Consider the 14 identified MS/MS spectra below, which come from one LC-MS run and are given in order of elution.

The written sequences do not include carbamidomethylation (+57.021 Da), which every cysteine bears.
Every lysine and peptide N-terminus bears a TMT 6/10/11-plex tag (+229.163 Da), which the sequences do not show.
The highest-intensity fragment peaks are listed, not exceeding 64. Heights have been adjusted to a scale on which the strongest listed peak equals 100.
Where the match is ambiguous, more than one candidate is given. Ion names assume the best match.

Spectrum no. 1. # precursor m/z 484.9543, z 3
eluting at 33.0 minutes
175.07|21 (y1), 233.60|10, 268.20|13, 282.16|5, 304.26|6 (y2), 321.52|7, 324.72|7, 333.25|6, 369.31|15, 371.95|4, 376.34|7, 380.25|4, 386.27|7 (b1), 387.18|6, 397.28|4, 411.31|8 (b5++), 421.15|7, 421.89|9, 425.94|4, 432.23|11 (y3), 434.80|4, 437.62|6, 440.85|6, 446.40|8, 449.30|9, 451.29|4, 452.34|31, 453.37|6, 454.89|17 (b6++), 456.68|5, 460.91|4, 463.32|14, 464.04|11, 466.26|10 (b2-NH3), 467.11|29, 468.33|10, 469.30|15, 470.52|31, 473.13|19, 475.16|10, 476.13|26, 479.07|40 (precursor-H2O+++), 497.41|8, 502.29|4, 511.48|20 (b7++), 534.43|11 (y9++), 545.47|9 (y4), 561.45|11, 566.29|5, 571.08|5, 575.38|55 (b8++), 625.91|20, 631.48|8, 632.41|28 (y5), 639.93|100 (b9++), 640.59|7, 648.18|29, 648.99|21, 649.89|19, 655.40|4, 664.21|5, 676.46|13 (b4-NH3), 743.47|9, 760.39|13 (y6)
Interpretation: RPPLQSLQER
Match probability: 99%
Chemical formula: C60[13C]4H110N19[15N]O18
Explained intensity: 42%
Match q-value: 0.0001
Neutral mass: 1451.841 Da

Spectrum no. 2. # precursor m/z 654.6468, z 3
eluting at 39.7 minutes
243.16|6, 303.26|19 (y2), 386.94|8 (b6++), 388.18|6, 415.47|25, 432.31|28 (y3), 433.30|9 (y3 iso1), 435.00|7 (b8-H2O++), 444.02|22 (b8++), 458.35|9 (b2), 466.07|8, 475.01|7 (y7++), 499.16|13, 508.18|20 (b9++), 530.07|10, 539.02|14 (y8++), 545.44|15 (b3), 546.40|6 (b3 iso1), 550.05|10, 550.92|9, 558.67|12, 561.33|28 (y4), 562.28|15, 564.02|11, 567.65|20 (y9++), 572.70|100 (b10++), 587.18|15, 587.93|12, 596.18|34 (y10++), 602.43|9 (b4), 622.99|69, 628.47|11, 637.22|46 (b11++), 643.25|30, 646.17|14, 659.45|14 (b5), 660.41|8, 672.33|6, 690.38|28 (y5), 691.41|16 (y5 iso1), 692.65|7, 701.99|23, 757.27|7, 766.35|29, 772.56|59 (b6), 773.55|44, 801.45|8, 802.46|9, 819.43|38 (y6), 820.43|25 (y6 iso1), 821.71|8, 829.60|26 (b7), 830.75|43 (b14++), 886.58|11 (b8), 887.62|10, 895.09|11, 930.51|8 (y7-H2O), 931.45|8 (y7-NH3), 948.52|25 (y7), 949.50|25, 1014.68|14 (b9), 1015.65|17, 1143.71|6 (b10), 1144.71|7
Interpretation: DLSGGLGGQEEEEEQR
Match probability: 99%
Chemical formula: C76[13C]4H129N22[15N]O34
Explained intensity: 59%
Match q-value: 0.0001
Neutral mass: 1960.919 Da

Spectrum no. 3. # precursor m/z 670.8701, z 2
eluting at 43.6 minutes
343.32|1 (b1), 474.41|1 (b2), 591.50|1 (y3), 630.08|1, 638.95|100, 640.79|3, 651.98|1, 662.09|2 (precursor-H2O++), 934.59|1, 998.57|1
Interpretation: LMM[Oxidation]EQSK
Match probability: 85%
Not ruled out: LM[Oxidation]MEQSK (prob. 5%)
Chemical formula: C51[13C]8H103N11[15N]2O17S2
Explained intensity: 5%
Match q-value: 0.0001
Neutral mass: 1339.726 Da

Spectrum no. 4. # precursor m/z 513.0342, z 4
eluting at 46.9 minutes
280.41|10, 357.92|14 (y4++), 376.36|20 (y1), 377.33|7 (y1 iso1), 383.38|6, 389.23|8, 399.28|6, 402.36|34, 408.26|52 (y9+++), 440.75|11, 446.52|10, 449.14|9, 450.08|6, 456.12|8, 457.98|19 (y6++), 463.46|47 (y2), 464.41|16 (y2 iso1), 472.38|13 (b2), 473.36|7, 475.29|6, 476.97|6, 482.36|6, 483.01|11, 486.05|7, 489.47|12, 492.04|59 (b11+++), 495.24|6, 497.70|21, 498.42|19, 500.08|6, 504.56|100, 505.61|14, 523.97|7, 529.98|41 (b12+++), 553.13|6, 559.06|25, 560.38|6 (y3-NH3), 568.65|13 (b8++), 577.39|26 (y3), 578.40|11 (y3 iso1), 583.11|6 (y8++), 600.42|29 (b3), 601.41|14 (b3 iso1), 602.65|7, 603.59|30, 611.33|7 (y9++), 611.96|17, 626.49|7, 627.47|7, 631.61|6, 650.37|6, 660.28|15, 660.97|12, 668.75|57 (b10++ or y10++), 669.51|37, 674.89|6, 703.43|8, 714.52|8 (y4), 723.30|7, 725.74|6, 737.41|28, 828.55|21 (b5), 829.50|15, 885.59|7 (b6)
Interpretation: LEQIDGHIAEHNSK
Match probability: 99%
Chemical formula: C83[13C]8H147N23[15N]2O28
Explained intensity: 46%
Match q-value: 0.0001
Neutral mass: 2048.108 Da

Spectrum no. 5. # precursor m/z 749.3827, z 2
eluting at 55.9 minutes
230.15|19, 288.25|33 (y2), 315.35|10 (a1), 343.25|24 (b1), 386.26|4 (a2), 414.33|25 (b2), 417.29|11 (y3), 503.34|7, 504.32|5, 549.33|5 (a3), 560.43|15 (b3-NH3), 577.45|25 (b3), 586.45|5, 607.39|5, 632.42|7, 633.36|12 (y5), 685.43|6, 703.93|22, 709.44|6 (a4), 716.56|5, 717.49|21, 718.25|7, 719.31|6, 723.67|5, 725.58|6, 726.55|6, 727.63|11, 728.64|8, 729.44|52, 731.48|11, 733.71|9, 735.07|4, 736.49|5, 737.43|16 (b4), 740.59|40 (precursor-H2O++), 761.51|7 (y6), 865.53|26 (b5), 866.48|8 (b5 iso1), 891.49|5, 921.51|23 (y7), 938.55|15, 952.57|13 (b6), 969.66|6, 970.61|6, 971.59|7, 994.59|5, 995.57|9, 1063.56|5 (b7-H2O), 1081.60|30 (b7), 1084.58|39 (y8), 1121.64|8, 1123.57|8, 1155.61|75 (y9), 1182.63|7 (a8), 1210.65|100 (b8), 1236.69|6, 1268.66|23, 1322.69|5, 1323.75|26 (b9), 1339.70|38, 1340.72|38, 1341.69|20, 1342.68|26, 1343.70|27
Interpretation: LAYCQSEELR
Match probability: 99%
Chemical formula: C61[13C]4H105N16[15N]O21S
Explained intensity: 55%
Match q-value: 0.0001
Neutral mass: 1496.751 Da

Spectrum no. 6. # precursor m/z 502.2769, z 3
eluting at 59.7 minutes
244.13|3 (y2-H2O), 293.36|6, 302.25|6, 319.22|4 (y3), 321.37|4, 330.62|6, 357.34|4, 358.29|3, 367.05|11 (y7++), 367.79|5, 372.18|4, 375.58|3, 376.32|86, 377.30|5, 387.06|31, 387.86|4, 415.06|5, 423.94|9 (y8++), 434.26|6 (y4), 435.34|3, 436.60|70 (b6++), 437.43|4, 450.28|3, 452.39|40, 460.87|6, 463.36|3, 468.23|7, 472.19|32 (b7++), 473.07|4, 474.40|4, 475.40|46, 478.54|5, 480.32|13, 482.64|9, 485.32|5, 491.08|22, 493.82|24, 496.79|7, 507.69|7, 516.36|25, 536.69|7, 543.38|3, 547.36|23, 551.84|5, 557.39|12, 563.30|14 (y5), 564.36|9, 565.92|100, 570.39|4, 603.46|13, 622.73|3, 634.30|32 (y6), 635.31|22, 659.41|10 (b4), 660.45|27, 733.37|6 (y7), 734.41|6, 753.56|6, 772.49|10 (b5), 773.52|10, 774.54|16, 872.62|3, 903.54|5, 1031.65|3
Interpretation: TVTQLVAEDGSR
Match probability: 90%
Chemical formula: C60[13C]4H110N17[15N]O23
Explained intensity: 23%
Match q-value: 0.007
Neutral mass: 1503.809 Da

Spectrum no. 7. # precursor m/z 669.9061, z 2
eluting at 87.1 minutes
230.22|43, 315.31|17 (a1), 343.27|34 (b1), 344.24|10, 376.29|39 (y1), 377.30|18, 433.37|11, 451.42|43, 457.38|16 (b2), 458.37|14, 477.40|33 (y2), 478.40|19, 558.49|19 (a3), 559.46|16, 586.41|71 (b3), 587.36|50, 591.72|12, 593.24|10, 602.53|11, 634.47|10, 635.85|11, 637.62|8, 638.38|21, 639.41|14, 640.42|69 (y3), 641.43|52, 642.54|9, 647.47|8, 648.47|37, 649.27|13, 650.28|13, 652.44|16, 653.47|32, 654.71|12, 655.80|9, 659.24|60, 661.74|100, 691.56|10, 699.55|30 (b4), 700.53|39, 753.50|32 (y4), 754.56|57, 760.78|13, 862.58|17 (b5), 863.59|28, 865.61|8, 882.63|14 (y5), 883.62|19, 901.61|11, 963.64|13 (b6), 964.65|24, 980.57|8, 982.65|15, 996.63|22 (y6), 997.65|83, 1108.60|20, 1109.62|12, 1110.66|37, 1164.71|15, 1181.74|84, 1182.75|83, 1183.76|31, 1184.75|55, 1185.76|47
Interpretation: LNEIYTK
Match probability: 99%
Chemical formula: C56[13C]8H105N11[15N]2O17
Explained intensity: 24%
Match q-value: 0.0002
Neutral mass: 1337.798 Da

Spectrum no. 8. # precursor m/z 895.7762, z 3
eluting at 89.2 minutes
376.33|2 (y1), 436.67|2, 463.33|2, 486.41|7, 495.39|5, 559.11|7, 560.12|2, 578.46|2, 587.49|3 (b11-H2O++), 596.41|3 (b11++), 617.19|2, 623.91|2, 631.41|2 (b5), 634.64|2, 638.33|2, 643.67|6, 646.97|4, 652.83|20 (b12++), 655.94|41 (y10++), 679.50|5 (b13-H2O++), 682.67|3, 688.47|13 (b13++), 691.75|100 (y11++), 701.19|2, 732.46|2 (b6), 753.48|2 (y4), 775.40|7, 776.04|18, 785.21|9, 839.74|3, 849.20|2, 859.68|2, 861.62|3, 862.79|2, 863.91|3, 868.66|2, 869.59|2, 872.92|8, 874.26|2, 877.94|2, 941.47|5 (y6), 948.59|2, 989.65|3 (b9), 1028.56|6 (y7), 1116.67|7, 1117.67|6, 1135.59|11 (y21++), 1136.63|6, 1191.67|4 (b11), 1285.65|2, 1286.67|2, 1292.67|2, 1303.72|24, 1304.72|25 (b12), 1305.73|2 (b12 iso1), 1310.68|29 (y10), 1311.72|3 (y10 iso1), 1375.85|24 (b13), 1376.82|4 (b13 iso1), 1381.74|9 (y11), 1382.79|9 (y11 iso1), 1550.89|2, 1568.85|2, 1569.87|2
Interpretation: VSGSATGTVSDLAPGQSGMDDM[Oxidation]K
Match probability: 95%
Chemical formula: C104[13C]8H187N27[15N]2O42S2
Explained intensity: 66%
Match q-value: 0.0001
Neutral mass: 2684.307 Da

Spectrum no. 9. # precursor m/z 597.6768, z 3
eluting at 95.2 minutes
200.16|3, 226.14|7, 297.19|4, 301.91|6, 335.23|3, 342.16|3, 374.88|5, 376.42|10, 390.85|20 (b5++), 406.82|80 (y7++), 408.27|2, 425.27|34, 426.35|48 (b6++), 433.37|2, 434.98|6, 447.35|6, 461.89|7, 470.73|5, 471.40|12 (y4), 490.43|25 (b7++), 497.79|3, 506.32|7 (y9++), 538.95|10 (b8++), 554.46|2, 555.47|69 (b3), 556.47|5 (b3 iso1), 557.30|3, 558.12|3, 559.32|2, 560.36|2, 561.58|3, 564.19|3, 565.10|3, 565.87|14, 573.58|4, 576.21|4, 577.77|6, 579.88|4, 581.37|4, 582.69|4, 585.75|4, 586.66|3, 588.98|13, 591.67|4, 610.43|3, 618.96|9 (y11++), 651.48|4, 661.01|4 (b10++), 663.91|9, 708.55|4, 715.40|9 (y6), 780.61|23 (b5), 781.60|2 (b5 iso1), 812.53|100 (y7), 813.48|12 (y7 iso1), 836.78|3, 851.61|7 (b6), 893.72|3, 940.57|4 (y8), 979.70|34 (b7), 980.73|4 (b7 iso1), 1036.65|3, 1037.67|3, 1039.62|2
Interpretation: LLVPQAQPPM[Oxidation]PAQR
Match probability: 90%
Chemical formula: C77[13C]4H136N21[15N]O21S
Explained intensity: 68%
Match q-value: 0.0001
Neutral mass: 1790.009 Da

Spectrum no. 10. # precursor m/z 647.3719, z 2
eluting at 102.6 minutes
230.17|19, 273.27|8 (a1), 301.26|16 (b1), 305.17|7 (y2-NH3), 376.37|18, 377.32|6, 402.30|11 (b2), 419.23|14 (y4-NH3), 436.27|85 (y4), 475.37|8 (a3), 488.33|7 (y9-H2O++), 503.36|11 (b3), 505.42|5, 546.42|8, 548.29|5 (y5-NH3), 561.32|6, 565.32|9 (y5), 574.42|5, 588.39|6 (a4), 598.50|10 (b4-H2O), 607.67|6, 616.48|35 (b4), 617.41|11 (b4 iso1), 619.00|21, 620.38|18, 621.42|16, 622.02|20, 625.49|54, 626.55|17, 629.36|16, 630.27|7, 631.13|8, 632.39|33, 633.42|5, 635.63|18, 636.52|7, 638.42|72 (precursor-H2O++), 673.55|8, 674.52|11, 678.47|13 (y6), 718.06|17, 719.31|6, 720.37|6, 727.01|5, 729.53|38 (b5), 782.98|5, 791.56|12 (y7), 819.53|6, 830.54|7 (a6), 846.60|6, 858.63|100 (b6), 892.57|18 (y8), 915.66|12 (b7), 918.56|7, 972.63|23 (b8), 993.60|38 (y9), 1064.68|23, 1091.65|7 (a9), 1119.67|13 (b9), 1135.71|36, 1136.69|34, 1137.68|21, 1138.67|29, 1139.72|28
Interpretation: ATTLLEGGFR
Match probability: 99%
Chemical formula: C55[13C]4H97N14[15N]O17
Explained intensity: 52%
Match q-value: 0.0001
Neutral mass: 1292.729 Da

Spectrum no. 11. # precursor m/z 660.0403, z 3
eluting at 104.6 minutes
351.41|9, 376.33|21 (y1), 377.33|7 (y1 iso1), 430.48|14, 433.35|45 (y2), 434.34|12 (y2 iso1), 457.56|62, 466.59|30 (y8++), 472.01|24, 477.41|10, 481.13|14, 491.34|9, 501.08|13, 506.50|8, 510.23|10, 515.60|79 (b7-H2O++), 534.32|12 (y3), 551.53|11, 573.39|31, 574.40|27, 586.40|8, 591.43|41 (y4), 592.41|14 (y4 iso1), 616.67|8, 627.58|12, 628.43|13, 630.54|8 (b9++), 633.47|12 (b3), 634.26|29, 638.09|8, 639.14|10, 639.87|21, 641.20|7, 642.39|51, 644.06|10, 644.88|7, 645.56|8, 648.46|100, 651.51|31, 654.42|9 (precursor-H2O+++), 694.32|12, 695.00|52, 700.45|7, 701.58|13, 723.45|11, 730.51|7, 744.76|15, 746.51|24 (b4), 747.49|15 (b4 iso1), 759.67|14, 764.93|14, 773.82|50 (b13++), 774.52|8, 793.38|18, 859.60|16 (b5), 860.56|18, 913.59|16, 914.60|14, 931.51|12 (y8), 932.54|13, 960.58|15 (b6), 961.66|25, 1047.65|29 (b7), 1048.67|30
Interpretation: QQFILTSPDGAGTGK
Match probability: 99%
Chemical formula: C82[13C]8H146N20[15N]2O27
Explained intensity: 35%
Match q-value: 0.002
Neutral mass: 1977.099 Da

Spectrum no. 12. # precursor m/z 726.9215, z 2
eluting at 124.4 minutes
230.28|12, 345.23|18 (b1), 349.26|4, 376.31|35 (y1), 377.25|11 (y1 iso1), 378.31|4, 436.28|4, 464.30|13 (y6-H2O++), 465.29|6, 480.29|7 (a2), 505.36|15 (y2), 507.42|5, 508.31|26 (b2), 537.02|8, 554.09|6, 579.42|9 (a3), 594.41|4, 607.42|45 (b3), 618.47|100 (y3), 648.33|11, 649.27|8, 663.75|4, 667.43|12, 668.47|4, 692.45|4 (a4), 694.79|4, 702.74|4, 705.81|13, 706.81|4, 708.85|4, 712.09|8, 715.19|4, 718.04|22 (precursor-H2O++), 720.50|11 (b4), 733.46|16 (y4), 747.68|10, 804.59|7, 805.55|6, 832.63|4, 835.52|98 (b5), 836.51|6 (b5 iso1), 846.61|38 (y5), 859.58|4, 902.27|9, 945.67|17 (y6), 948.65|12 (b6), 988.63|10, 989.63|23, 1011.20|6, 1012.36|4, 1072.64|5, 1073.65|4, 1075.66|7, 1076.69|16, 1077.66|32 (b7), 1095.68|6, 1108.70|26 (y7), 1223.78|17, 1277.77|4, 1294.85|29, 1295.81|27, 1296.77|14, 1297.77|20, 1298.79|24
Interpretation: DYVIDLEK
Match probability: 99%
Chemical formula: C61[13C]8H111N11[15N]2O20
Explained intensity: 59%
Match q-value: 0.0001
Neutral mass: 1451.828 Da

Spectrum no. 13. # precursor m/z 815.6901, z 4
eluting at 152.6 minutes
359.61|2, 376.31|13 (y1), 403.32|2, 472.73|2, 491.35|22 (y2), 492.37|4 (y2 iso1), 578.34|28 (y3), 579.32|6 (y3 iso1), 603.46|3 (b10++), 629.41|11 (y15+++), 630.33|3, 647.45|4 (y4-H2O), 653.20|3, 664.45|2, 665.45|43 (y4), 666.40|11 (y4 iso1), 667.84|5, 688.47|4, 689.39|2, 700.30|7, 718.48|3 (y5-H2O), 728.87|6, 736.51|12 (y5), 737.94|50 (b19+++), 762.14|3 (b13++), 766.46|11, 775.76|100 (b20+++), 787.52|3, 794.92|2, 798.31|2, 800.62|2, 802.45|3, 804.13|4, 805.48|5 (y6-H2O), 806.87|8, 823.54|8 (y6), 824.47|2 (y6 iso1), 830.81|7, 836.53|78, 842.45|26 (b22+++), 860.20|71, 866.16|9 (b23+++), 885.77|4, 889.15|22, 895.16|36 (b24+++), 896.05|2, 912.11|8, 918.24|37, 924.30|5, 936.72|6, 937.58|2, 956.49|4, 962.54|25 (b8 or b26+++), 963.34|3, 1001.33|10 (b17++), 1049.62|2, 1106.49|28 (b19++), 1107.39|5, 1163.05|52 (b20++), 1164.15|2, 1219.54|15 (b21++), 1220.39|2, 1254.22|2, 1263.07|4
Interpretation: LPGHAGSINEVAFHPDEPIIISASSDK
Match probability: 99%
Chemical formula: C140[13C]8H233N35[15N]2O45
Explained intensity: 61%
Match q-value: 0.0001
Neutral mass: 3258.731 Da

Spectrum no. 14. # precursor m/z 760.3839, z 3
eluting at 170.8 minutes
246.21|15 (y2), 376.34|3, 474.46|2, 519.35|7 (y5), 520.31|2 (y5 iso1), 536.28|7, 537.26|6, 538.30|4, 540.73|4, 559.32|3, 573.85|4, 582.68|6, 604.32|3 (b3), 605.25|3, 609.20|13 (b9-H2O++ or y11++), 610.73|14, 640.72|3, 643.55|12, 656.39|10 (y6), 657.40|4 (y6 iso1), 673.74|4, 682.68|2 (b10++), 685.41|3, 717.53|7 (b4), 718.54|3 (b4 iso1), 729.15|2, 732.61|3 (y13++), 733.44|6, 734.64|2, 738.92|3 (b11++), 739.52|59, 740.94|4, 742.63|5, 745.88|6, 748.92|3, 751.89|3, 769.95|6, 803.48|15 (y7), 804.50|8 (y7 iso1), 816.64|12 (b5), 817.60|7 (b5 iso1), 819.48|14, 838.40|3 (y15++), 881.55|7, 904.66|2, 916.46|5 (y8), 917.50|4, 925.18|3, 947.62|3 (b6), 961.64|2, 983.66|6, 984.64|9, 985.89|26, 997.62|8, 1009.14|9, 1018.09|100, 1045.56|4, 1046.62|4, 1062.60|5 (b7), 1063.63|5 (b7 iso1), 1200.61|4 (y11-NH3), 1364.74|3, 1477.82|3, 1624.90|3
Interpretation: NM[Oxidation]LLVMDTAEIFHSADAR
Match probability: 99%
Chemical formula: C95[13C]4H160N25[15N]O31S2
Explained intensity: 27%
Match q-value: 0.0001
Neutral mass: 2278.130 Da

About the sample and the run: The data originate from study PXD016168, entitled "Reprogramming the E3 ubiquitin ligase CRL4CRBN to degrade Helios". Sample source (organism): Homo sapiens. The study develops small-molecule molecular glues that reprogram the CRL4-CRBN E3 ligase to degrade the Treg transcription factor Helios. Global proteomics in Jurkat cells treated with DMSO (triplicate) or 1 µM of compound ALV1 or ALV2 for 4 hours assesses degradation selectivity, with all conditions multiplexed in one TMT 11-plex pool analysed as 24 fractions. Conditions of this sample: run type: fraction series; strain: Jurkat; material: cells; health: T-cell acute lymphoblastic leukemia cell line; time: 4 hours; tmt channels: vehicle (DMSO) x3, ALV1 1 µM, ALV2 1 µM; fraction: 21. The digest was prepared with trypsin. Acquisition details: instrument Orbitrap Fusion Lumos, fragmentation CID. MS2 resolution: low (0.5 m/z tolerance).